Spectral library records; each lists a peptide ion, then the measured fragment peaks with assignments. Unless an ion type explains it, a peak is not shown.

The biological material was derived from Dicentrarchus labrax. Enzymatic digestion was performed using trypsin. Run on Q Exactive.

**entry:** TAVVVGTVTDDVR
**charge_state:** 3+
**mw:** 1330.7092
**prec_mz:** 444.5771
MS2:
112.087 [5] imm(R-NH3)
145.097 [42] a2
158.093 [7] y1-NH3
173.092 [31] b2
175.119 [57] y1
240.134 [8] internal VGT-H2O
257.161 [5] y2-NH3
258.144 [9] internal VGT
270.182 [5] internal AVV
272.161 [23] b3
274.187 [100] y2
332.108 [5] internal TDD
343.234 [7] a4
371.229 [14] b4
372.189 [5] y3-NH3
389.214 [23] y3
504.241 [21] y4
527.317 [5] b6
605.289 [58] y5
610.357 [5] b7-H2O
704.357 [9] y6
844.415 [9] y8-H2O
862.424 [4] y8
943.482 [6] y9-H2O
Certainty: very strong

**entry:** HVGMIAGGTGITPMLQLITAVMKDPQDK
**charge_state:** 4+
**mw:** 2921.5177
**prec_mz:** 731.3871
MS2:
201.106 [15] internal PM-CO
209.140 [22] a2
215.139 [6] internal IT
226.119 [9] internal PQ
229.101 [22] internal PM
237.135 [23] b2
242.150 [12] internal LQ
262.140 [10] y2
272.161 [9] internal TGI
276.146 [4] b3-H2O
294.156 [5] b3
305.163 [7] b6²⁺
330.148 [5] internal TPM
333.673 [5] b7²⁺
341.146 [8] internal DPQ
342.185 [12] internal PML
355.234 [9] internal LQL
359.211 [3] internal VMK
362.184 [3] b8²⁺
373.191 [5] internal MLQ
390.200 [3] y3
397.202 [3] a4
403.703 [10] b9-H2O²⁺
425.197 [15] b4
432.214 [22] b10-H2O²⁺
443.231 [4] internal ITPM
469.241 [6] y4-H2O
470.245 [21] internal PMLQ
486.275 [3] internal MLQL
487.252 [100] y4
510.286 [7] a5
538.281 [28] b5
548.285 [7] b12²⁺
581.323 [4] a6
583.328 [22] internal PMLQL
584.268 [4] y5-H2O
602.278 [15] y5
609.318 [25] b6
609.996 [8] y16³⁺
666.336 [9] b7
679.871 [3] y12²⁺
695.368 [3] a8
696.414 [9] internal PMLQLI
723.360 [15] b8
743.902 [5] y13²⁺
800.442 [9] y14²⁺
806.396 [4] b9-H2O
824.409 [10] b9
853.434 [4] a10
861.414 [24] y7
863.419 [24] b10-H2O
865.963 [4] y15²⁺
881.430 [53] b10
914.490 [30] y16²⁺
960.483 [16] y8
965.013 [12] y17²⁺
976.503 [6] b11-H2O
994.515 [16] b11
1031.520 [16] y9
1077.552 [7] b12-H2O
1095.562 [6] b12
1132.568 [42] y10
1245.653 [25] y11
1358.738 [16] y12
1469.775 [3] y13-NH3
1486.796 [8] y13
1599.881 [4] y14
Certainty: very strong

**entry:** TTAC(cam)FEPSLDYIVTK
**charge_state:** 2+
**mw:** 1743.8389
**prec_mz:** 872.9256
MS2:
120.081 [33] imm(F)
129.102 [27] y1-H2O
130.086 [17] y1-NH3
133.043 [15] imm(C(cam))
136.076 [15] imm(Y)
147.113 [12] y1
175.108 [14] a2
185.092 [47] b2-H2O
203.103 [14] b2
230.150 [5] y2-H2O
248.160 [14] y2
256.129 [25] b3-H2O
274.139 [6] b3
333.123 [6] internal TAC(cam)
347.229 [16] y3
379.143 [6] internal AC(cam)F
392.181 [5] internal LDY
413.203 [22] internal PSLD
434.170 [8] b4
437.149 [16] internal C(cam)FE
460.314 [8] y4
508.187 [5] internal AC(cam)FE
576.265 [8] internal PSLDY
623.374 [22] y5
689.350 [17] internal PSLDYI
738.405 [13] y6
1035.571 [100] y9
1146.598 [6] y10-H2O
1147.595 [6] y10-NH3
1164.614 [15] y10
1311.683 [16] y11
1312.685 [17] y11+i
1471.713 [6] y12
Certainty: very strong

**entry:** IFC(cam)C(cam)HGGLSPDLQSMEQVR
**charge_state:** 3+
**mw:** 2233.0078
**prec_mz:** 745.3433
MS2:
157.097 [3] internal SP-CO
158.092 [3] y1-NH3
175.119 [19] y1
185.092 [8] internal SP
200.139 [2] internal QV-CO
201.123 [3] internal LS
213.087 [38] internal PD
228.134 [2] internal QV
233.165 [21] a2
240.098 [2] internal EQ-H2O
242.150 [6] internal LQ
257.160 [2] y2-NH3
258.108 [4] internal EQ
261.160 [8] b2
274.187 [6] y2
298.097 [3] internal C(cam)H
300.119 [10] internal SPD
326.171 [12] internal PDL
365.192 [3] internal HGGL
389.148 [2] internal MEQ
402.245 [18] y3
412.139 [2] internal C(cam)HGG
413.202 [2] internal LSPD
421.190 [3] b3
430.208 [7] y7-H2O²⁺
454.229 [6] internal PDLQ
458.126 [2] internal C(cam)C(cam)H
476.180 [2] internal QSME
513.278 [2] y4-H2O
531.289 [24] y4
541.261 [3] internal PDLQS
601.795 [3] y10²⁺
622.764 [3] b11²⁺
662.328 [30] y5
690.283 [6] a5
718.280 [8] b5
731.349 [4] y6-H2O
732.336 [3] y6-NH3
749.360 [100] y6
775.296 [5] b6
804.329 [4] a7
832.322 [15] b7
859.409 [11] y7-H2O
860.395 [17] y7-NH3
877.419 [50] y7
917.413 [9] a8
945.405 [19] b8
973.482 [3] y8-NH3
987.425 [3] y17²⁺
990.502 [20] y8
1004.441 [3] a9
1014.426 [24] b9-H2O
1032.438 [21] b9
1088.509 [4] y9-NH3
1105.529 [11] y9
1185.562 [3] y10-NH3
1202.584 [14] y10
1244.519 [22] b11
1289.615 [2] y11
1290.619 [3] y11+i
1329.609 [2] a12
1357.601 [5] b12
Certainty: very strong

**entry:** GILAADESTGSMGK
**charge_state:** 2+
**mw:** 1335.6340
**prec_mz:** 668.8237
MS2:
102.055 [7] imm(E)
115.087 [4] internal AA-CO
129.102 [32] y1-H2O
130.087 [21] y1-NH3
143.082 [3] internal AA
143.118 [100] a2
147.113 [29] y1
157.134 [30] internal LA-CO
159.076 [3] internal TG
171.113 [83] b2
185.129 [36] internal LA
186.124 [6] y2-H2O
187.072 [5] internal AD
204.135 [20] y2
217.081 [3] internal ES
245.076 [5] internal DE
256.166 [5] internal LAA
258.108 [4] internal AAD
266.187 [5] b3-H2O
284.197 [84] b3
327.239 [9] a4
335.175 [16] y3
355.234 [16] b4
371.194 [3] internal LAAD
387.151 [4] internal AADE
398.276 [7] a5
422.208 [13] y4
426.271 [4] b5
479.229 [24] y5
580.276 [25] y6
649.297 [4] y7-H2O
778.342 [5] y8-H2O
796.351 [30] y8
893.369 [3] y9-H2O
911.379 [54] y9
964.401 [6] y10-H2O
982.415 [67] y10
1053.452 [65] y11
1166.538 [13] y12
Certainty: very strong